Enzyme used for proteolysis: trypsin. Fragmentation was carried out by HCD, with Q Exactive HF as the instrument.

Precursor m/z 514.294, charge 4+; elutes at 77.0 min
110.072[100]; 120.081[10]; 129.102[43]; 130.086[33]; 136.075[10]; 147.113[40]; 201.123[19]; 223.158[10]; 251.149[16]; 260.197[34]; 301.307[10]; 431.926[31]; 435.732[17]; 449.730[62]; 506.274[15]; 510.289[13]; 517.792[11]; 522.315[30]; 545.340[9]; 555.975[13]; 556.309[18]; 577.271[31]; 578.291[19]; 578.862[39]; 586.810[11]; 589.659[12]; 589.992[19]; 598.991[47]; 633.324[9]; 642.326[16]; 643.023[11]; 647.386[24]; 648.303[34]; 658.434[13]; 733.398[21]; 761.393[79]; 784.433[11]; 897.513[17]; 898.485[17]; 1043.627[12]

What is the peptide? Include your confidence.
#1 RYQEALHLGSQLLRELK, probability 0.99

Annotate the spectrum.
immonium H	110.072
y(1)-18	129.102
y(1)-17	130.086
immonium Y	136.075
y(1)	147.113
LH internal	251.149
y(2)	260.197
y(11)^3	431.926
b(7)^2	449.730
b(8)^2	506.274
y(9)^2	522.315
y(4)	545.340
b(14)^3	555.975
b(14)^3 iso1	556.309
b(4)	577.271
b(10)^2	578.291
y(10)^2	578.862
b(15)^3	598.991
b(11)-18^2	633.324
b(11)^2	642.326
y(11)^2	647.386
b(5)	648.303
y(5)	658.434
a(6)	733.398
b(6)	761.393
y(9)	1043.627

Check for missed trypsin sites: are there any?
2 (after R1 and R14).

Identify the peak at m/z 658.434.
m/z 658.434 is labelled y(5), which refers to the last 5 residues (LRELK), charge 1+.

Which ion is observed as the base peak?
The ion at m/z 110.072 is immonium H, corresponding to the immonium ion of histidine.

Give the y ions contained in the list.
y1, y2, y4, y5, y9, y10 and y11.